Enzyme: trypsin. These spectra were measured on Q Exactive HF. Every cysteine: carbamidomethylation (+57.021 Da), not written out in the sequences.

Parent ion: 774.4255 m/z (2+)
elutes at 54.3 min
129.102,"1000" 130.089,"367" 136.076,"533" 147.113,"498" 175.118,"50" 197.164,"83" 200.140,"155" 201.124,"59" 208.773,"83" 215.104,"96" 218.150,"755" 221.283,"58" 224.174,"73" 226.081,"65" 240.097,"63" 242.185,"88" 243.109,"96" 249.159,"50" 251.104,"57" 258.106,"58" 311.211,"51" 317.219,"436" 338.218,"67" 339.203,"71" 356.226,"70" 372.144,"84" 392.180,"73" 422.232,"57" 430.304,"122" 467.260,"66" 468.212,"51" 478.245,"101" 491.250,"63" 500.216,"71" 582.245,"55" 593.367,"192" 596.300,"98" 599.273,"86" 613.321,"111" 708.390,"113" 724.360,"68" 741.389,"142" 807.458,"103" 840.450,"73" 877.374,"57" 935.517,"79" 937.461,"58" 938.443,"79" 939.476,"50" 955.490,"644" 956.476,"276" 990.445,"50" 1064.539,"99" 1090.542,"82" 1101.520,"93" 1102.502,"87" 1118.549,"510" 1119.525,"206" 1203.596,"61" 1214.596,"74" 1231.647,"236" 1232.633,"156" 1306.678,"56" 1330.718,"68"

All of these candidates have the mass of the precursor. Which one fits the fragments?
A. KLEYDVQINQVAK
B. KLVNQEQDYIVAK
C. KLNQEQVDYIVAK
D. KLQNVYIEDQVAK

Candidate C: KLNQEQVDYIVAK. A count of matched b and y ions gives 7 for A, 14 for B, 19 for C and 7 for D.

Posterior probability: 0.99
What each peak is: 129.102 -> y1-H2O; 218.150 -> y2; 955.490 -> b8; 136.076 -> imm Y; 1118.549 -> b9; 147.113 -> y1; 317.219 -> y3; 1231.647 -> b10; 593.367 -> y5; 200.140 -> y2-H2O; 741.389 -> b6; 430.304 -> y4; 708.390 -> y6; 613.321 -> b5; 807.458 -> y7; 478.245 -> b8++; 596.300 -> b5-NH3; 215.104 -> internal-VD; 243.109 -> internal-NQ; 1101.520 -> b9-NH3; 242.185 -> b2; 938.443 -> b8-NH3; 935.517 -> y8; 1214.596 -> b10-NH3; 392.180 -> internal-DYI; 224.174 -> b2-H2O; 840.450 -> b7; 339.203 -> b3-NH3; 356.226 -> b3; 724.360 -> b6-NH3; 1330.718 -> b11; 338.218 -> b3-H2O; 467.260 -> b4-NH3; 491.250 -> internal-VDYI; 201.124 -> y2-NH3; 937.461 -> b8-H2O; 1306.678 -> y11